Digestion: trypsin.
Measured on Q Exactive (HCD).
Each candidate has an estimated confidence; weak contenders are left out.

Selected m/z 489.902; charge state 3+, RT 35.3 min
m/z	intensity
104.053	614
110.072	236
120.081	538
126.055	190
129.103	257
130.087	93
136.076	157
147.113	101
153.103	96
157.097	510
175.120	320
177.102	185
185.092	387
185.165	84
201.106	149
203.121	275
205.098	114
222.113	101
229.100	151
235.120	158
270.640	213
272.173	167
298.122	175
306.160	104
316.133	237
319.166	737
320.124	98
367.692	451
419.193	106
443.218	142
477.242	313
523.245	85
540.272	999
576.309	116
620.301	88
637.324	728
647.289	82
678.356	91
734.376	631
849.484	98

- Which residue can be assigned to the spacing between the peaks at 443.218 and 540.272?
  The match is proline (P): gap 97.054, residue mass 97.053.

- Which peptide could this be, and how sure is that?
  SPMVGFDPPPHMR
Conf.: very high, 99%

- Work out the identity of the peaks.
  M immonium at 104.05 | H immonium at 110.07 | F immonium at 120.08 | a2 at 157.10 | y1 at 175.12 | internal-GF-CO at 177.10 | b2 at 185.09 | internal-PM-CO at 201.11 | internal-GF at 205.10 | y3 2+ at 222.11 | internal-PM at 229.10 | internal-PH at 235.12 | y4 2+ at 270.64 | b3-H2O at 298.12 | y2 at 306.16 | b3 at 316.13 | y5 2+ at 319.17 | internal-GFD at 320.12 | y6 2+ at 367.69 | internal-VGFD at 419.19 | y3 at 443.22 | y4-NH3 at 523.25 | y4 at 540.27 | y5-NH3 at 620.30 | y5 at 637.32 | b12 2+ at 647.29 | y6 at 734.38

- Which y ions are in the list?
  y1, y2, y3, y4, y5 and y6.

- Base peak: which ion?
  m/z 540.272 is labelled y4, which refers to the last 4 residues (PHMR), charge 1+.

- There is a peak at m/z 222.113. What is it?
  The ion y3 2+ accounts for m/z 222.113: the last 3 residues (HMR), charge 2+.

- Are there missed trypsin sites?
  The peptide contains none.